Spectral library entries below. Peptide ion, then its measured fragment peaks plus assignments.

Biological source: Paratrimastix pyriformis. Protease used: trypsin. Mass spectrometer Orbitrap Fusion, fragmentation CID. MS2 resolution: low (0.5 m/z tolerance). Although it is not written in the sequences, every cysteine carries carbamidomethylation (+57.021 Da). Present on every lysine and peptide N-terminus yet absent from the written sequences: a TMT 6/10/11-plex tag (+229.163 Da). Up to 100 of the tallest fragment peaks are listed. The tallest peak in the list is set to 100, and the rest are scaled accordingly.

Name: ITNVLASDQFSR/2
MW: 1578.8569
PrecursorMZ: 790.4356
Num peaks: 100
230.2 11
231.2 4
315.3 14 a1
343.3 17 b1
409.1 3 y3
421.1 2
433.4 5
444.3 10 b2
502.3 3
504.6 4
519.2 17 y4-H2O
520.2 9
521.8 3
530.3 2 a3
537.2 93 y4
558.3 24 b3
561.5 3
612.2 3
619.4 3
629.4 12 a4
637.1 10
643.7 3
651.4 3
652.2 6 y5
657.4 38 b4
658.8 3
659.8 6
664.7 6
670.2 3
670.9 5
698.9 3
699.8 3
704.5 4
707.7 27
713.7 43
722.1 3
726.4 4
739.2 14 y6
742.4 5
757.2 3
758.0 5
760.1 5
766.8 3
768.6 19
770.4 43 b5
771.9 3
772.8 8
774.0 4
775.3 5
778.9 4
781.6 63 p-H2O²⁺
782.4 10
810.4 22 y7
811.3 3 y7 M+1
824.1 4
834.7 3
837.1 3
841.5 25 b6
848.8 3
856.3 3
886.0 6
895.0 3
899.0 3
909.9 15
910.9 5
911.7 3
923.4 34 y8
928.6 10 b7
946.2 3
948.7 3
954.5 3
955.2 4
1004.7 3
1005.7 4
1022.6 11 y9
1023.3 5
1025.5 3 b8-H2O
1026.4 6
1043.0 4
1043.7 100 b8
1045.3 5
1061.4 6
1069.5 8
1070.2 40
1071.2 3
1119.2 3
1136.7 21 y10
1171.9 8
1174.7 4
1237.8 56 y11
1238.9 8 y11 M+1
1318.9 7 b10
1350.8 10
1405.9 6 b11
1421.9 10
1422.9 10
1423.8 11
1424.9 20
1425.9 11
1427.1 3
Est. probability: 99%

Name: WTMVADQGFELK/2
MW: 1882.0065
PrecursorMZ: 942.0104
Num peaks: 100
343.2 3
376.3 15 y1
377.2 3 y1 M+1
416.3 14 b1
456.5 7
473.3 4
489.3 17 y2 or a2
517.3 12 b2
604.4 3
618.3 4
630.4 2 b3-H2O
648.4 15 b3
666.2 2
688.6 2
714.5 16
715.5 2
718.1 2
719.2 3
721.3 2
747.3 26 b4
748.4 3
765.3 4 y4
818.5 11 b5
819.3 3 b5 M+1
820.3 4
821.6 2
822.6 15 y5
823.7 2 y5 M+1
832.5 3
840.2 3
841.4 2
842.5 3
843.4 4
844.2 3
847.1 2
853.2 2
854.0 3
863.3 6
870.4 2
885.0 3
887.9 9
888.7 100
896.4 2
900.7 3
904.7 4
906.2 2
908.5 2
909.8 9
911.3 5
914.6 3
915.4 7 b6-H2O
920.0 4
923.9 4
924.8 4
930.6 4
931.3 2
932.3 6
933.4 94
934.7 12
950.6 17 y6
952.0 2
955.8 2
958.4 2
998.8 2
1030.3 2
1034.2 4
1047.7 3 y7-H2O
1049.0 2
1057.6 2
1061.5 9 b7
1065.5 15 y7
1067.4 2
1069.6 4
1071.4 2
1118.6 6
1136.7 30 y8
1138.0 3
1142.3 2
1165.1 3
1169.7 2
1203.5 2
1235.9 15 y9
1237.7 3 a9
1265.8 5 b9
1276.4 2
1366.8 10 y10
1394.9 16 b10
1428.0 17
1428.9 2
1468.0 22 y11
1507.9 7 b11
1541.0 3
1654.1 6
1707.0 2
1708.1 4
1725.1 11
1726.0 10
1727.0 3
1728.0 2
1728.9 8
Est. probability: 99%

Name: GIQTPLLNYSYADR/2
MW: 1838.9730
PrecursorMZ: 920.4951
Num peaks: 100
287.3 9 b1
347.2 3
372.3 17 a2
376.4 3
399.4 3
400.3 21 b2
417.3 3
500.3 11 a3
507.2 2
524.1 3
528.3 50 b3
529.2 4 b3 M+1
585.3 17
601.4 18 a4
611.2 10 y5
615.3 3
628.4 3
629.4 48 b4
630.4 2 b4 M+1
708.2 2
715.9 2
749.6 3
757.2 4
774.3 11 y6
811.5 9 a6
813.3 3
822.6 2 b6-NH3
827.5 3
839.6 21 b6
840.8 3
859.3 2
871.3 5
888.6 30 y7
889.8 4 y7 M+1
890.8 3
893.3 3
894.6 3
896.6 2
898.5 53
899.6 8
902.6 12
905.4 4
909.0 3
911.4 39 p-H2O²⁺
912.0 44
913.1 3
913.8 3
924.5 2
934.6 2 b7-H2O
940.5 2
952.7 21 b7
953.4 3
969.8 3
1001.6 13 y8
1012.1 2
1037.6 5
1038.6 2
1049.5 2
1066.7 18 b8
1067.6 3 b8 M+1
1068.7 2
1114.7 4 y9
1183.7 3
1194.7 6 y10-NH3
1201.6 4
1211.1 3
1211.7 100 y10
1212.7 10 y10 M+1
1213.5 4
1219.2 2
1229.9 10 b9
1230.7 2 b9 M+1
1268.8 8
1281.7 3
1298.9 4 b10-H2O
1301.6 2
1303.2 5
1312.8 38 y11
1313.9 6 y11 M+1
1316.9 15 b10
1423.0 4 y12-H2O
1423.9 10 y12-NH3
1440.8 30 y12
1441.7 4 y12 M+1
1451.7 2
1461.9 3 b11-H2O
1479.9 5 b11
1507.8 2
1551.0 3 b12
1553.9 9 y13
1610.9 12
1648.9 3 b13-NH3
1664.9 4
1666.0 66 b13
1667.7 4
1681.9 23
1682.9 33
1683.9 12
1685.0 11
1686.0 12
Est. probability: 99%